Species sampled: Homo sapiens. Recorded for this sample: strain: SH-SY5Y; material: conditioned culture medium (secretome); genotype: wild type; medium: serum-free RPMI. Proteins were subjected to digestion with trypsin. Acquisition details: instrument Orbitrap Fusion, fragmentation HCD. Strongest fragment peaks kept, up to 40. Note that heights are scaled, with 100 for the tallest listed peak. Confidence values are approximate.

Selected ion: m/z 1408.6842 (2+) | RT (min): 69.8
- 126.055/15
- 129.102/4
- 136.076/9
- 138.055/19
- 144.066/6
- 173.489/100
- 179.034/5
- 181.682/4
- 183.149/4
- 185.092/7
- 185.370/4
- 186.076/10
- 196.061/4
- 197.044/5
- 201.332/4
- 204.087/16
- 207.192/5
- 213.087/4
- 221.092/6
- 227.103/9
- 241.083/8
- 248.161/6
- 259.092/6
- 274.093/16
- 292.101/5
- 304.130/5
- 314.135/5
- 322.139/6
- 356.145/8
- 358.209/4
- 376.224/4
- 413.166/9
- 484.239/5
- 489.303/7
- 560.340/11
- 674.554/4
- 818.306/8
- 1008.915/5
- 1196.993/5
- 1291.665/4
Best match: YGTISPEEGVSYLENLDEM[Oxidation]IALQTK - 0.90
Mods: oxidation on M19
Elemental formula: C123H194N28O45S
Calculated monoisotopic mass: 2815.3474 Da
Mass error: +2.3 ppm
Matched intensity: 18%
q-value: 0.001
From protein: Secretogranin-3 (SCG3, Q8WXD2)
Observed mass: 2815.354 Da
Order not fixed by the main ion series: Y1-G2, I4-E14, N15-I20, T24-K25
Interpreted peaks: 129.10 (y1-18) | 136.08 (imm(Y)) | 221.09 (b2) | 248.16 (y2) | 304.13 (b3-18) | 322.14 (b3) | 358.21 (y3-18) | 376.22 (y3) | 489.30 (y4) | 560.34 (y5) | 1291.67 (y11)